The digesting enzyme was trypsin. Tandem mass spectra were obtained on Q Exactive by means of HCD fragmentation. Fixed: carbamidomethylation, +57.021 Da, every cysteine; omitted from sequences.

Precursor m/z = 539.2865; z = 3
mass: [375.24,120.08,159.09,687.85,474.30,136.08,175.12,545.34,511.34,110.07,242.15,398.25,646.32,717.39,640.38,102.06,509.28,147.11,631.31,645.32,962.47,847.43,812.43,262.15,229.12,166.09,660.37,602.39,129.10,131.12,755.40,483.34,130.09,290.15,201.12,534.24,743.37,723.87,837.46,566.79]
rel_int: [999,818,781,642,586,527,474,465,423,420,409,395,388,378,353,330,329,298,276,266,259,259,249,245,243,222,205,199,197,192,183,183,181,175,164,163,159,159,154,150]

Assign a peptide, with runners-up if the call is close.
1. RIQIEDGSGDAVLSR - 99%

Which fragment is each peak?
375.24 y3; 474.30 y4; 175.12 y1; 545.34 y5; 511.34 b4; 398.25 b3; 717.39 y7; 640.38 b5; 102.06 Imm-E; 812.43 b7; 262.15 y2; 660.37 y6; 755.40 b6; 483.34 a4

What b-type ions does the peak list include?
b3, b4, b5, b6 and b7.